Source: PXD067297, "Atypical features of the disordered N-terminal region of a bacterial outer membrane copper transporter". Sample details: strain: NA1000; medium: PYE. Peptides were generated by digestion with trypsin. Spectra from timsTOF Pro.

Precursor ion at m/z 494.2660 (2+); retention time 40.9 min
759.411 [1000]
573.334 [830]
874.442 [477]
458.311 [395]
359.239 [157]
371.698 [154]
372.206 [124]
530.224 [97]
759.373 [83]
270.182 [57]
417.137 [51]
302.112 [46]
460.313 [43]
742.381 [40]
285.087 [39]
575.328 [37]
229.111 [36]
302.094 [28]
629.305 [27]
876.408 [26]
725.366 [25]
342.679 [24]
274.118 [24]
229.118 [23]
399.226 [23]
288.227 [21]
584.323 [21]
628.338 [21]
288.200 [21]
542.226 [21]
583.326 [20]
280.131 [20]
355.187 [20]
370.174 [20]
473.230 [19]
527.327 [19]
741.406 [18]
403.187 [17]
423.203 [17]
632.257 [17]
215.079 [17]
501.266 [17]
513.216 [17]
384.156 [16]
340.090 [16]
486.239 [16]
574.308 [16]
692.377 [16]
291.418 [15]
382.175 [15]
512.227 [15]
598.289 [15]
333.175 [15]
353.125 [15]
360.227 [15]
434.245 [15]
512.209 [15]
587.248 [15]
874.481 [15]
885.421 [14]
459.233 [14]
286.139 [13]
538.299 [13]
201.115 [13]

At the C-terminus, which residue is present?
Arginine, R.

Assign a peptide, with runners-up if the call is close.
LDWDVALR (prob. 99%)

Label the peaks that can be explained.
288.200	y2
359.239	y3
458.311	y4
573.334	y5
759.411	y6
874.442	y7
229.118	b2
530.224	b4
741.406	y6-H2O
742.381	y6-NH3
371.698	y6-NH3 2+
512.209	b4-H2O
274.118	DW-CO internal
286.139	DVA internal
302.112	DW internal
399.226	DVAL internal
417.137	DWD internal

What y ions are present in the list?
y2, y3, y4, y5, y6 and y7.

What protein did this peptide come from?
Peptide chain release factor 2 (prfB, A0A290MPV4), residues 23 to 30.